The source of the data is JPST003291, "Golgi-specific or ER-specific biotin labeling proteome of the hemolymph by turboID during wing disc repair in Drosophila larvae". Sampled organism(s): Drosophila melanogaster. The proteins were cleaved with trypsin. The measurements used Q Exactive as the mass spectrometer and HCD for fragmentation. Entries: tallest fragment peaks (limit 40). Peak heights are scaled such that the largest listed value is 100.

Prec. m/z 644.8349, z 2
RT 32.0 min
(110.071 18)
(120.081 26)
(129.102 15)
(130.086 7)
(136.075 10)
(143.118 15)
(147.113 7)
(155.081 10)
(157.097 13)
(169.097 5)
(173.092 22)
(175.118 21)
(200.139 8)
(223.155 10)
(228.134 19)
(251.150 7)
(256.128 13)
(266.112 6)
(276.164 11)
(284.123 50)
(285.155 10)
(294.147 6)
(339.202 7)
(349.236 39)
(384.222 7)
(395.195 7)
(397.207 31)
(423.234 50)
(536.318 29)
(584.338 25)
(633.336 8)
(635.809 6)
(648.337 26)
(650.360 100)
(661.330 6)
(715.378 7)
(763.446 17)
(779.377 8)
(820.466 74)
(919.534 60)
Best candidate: (+26.02)-EQLLMPGVTM(+15.99)K
Estimated probability: 90%
Intensity explained: 25%
Bond coverage: 7 of 10
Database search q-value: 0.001
Protein match: Larval serum protein 1 beta chain (Lsp1beta, P11996)
Organism: Drosophila melanogaster
Observed mass: 1287.655 Da
Fragment ions: 129.10 = y1-H2O, 130.09 = y1-NH3, 147.11 = y1, 256.13 = a2, 266.11 = b2-H2O, 284.12 = b2, 294.15 = y2, 395.20 = y3, 397.21 = b3, 584.34 = y6-CH4SO, 648.34 = y6, 715.38 = y7-CH4SO, 779.38 = y7